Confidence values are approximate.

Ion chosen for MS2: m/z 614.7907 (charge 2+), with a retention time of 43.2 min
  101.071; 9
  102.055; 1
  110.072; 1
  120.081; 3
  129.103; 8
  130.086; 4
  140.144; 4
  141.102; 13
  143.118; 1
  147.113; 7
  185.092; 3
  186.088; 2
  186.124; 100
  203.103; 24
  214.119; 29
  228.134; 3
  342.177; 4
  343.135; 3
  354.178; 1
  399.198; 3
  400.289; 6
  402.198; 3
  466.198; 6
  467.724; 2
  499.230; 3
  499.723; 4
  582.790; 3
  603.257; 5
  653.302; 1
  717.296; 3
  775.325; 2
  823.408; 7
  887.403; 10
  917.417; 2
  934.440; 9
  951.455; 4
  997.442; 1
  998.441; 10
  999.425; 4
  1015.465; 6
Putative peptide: [Carbamidomethyl]-GVQGLNHGM[Oxidation]DK
Match probability: 70%
Measured neutral mass: 1227.567 Da
Explained peaks:
y1: 147.113
y4: 466.198
y5: 603.257
y6: 717.296
y8: 887.403
y9: 1015.465
b2: 214.119
b3: 342.177
b4: 399.198
y1-H2O: 129.103
y1-NH3: 130.086
y6-CH4SO: 653.302
y8-CH4SO: 823.408
y9-H2O: 997.442
y9-NH3: 998.441
y9-H2O(2+): 499.230
y9-NH3(2+): 499.723
b8-NH3(2+): 402.198
a2: 186.124
precursor-CH4SO(2+): 582.790
internal-QG: 186.088
internal-VQ: 228.134
immonium Q: 101.071
immonium H: 110.072

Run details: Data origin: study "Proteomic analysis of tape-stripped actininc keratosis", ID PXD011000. The sample derives from Homo sapiens. The study evaluates tape stripping of the stratum corneum as a non-invasive way to profile the skin proteome in actinic keratosis. Tape strips from lesional and normal skin of five patients were analysed by label-free LC-MS/MS, each in two technical replicate injections. Sample conditions: material: skin stratum corneum (tape strip); clinical group: normal skin. The protease used was trypsin. Data were collected with HCD fragmentation on Q Exactive.